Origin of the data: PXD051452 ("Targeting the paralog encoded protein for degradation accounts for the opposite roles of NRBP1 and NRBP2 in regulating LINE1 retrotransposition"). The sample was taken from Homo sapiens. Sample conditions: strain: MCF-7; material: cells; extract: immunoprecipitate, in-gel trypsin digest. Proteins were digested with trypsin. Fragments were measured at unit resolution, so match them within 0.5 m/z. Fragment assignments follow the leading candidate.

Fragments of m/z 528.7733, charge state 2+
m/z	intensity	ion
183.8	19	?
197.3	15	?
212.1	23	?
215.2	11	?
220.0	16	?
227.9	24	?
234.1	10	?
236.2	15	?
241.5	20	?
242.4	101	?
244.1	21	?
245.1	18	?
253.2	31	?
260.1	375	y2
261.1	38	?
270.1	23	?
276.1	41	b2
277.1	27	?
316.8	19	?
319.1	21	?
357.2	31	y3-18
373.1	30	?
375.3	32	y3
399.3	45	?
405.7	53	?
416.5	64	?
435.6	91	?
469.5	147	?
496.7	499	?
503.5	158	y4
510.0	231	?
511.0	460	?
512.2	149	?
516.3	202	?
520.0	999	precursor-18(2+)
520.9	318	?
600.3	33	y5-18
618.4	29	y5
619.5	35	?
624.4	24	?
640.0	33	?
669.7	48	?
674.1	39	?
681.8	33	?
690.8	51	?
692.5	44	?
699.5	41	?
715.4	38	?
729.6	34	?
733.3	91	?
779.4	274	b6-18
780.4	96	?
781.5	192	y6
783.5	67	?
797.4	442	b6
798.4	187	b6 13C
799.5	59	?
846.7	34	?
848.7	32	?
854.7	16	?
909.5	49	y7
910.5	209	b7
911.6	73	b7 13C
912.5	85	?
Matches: {"M[Oxidation]KYDKDIK": "99%"}
Modifications: oxidation on M1
Theoretical neutral mass: 1055.5321 Da
Backbone bonds with an ion: 7 of 7
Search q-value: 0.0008
Protein: Translocation protein SEC62 (SEC62, Q99442)
Protein's organism: Homo sapiens
Neutral mass: 1055.532 Da
Residues whose order the peaks leave open: none